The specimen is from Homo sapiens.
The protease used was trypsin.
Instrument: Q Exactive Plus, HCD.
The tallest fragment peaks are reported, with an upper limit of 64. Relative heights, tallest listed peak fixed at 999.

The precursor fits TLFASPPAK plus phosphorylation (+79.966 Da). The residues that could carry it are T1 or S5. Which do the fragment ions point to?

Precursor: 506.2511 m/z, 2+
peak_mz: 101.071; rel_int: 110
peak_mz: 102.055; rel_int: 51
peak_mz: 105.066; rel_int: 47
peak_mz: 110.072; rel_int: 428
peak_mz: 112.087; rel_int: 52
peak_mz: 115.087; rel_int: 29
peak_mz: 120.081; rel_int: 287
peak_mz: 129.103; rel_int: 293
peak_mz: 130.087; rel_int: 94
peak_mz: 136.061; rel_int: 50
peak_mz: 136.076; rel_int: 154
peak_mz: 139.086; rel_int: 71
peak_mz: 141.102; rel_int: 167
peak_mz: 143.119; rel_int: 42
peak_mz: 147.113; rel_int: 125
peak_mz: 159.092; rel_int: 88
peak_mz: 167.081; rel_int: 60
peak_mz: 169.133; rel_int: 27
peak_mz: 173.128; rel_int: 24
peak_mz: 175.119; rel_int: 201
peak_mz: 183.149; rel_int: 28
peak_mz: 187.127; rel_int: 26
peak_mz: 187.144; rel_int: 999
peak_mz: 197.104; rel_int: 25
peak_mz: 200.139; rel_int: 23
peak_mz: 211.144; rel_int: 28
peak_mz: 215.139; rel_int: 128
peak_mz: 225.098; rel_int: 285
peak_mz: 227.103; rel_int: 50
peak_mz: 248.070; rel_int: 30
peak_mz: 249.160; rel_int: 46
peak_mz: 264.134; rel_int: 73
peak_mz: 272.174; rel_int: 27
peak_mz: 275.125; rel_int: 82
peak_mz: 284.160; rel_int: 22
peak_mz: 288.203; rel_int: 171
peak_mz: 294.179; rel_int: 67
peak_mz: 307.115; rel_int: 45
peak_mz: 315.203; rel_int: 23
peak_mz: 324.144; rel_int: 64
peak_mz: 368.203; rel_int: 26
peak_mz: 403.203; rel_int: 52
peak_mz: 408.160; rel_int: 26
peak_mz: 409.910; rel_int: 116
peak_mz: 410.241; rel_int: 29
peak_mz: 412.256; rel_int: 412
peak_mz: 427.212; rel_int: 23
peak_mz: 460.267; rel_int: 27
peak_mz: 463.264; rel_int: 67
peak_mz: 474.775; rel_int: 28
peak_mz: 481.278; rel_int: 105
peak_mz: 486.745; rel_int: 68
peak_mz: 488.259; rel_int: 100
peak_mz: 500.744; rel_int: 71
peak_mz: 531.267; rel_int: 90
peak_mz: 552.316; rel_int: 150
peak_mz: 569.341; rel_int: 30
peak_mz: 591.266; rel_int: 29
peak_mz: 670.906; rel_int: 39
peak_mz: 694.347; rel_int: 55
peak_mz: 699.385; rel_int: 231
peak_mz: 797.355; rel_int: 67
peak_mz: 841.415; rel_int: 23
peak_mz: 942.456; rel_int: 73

The modification resides on S5; written in full, TLFAS[+79.9663]PPAK. With the modification on S5 there is a fit to b2 at 215.139 and y7 at 797.355; with it on T1 there is not.

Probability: 0.99
Labelled peaks: 147.113 y1, 315.203 y3, 412.256 y4, 797.355 y7, 215.139 b2, 129.103 y1-H2O, 130.087 y1-NH3, 200.139 y2-H2O, 481.278 y5-H3PO4, 552.316 y6-H3PO4, 699.385 y7-H3PO4, 187.144 a2, 120.081 immonium F